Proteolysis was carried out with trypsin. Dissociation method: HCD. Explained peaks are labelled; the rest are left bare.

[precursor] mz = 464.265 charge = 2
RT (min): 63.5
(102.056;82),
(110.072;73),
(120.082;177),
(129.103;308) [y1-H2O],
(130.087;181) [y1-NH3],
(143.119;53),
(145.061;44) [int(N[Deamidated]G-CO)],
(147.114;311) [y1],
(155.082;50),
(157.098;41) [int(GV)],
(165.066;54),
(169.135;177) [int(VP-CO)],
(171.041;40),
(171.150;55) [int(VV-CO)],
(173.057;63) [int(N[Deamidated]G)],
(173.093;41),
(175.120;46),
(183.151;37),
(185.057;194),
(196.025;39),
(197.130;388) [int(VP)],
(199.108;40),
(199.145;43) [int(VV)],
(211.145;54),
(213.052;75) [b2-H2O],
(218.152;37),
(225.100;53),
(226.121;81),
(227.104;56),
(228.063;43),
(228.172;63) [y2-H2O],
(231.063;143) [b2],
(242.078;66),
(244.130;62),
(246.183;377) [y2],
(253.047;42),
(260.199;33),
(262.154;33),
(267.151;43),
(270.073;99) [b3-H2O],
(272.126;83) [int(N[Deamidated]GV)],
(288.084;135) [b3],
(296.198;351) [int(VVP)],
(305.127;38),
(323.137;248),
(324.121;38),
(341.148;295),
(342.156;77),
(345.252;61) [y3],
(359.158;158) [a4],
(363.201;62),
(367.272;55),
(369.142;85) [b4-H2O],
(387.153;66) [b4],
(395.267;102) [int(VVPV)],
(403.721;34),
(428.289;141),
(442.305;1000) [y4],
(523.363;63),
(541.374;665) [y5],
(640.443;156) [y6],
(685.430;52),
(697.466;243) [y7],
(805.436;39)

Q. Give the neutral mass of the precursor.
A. 926.515 Da, which is the difference m/z − 1.00728 multiplied by 2.

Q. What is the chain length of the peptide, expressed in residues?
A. It has 9 residues.

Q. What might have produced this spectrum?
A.
#1 DN[Deamidated]GVVPVVK [99%]

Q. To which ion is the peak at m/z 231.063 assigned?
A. It is b2 at m/z 231.063: the first 2 residues (DN), charge 1+.

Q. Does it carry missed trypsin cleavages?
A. Zero missed sites.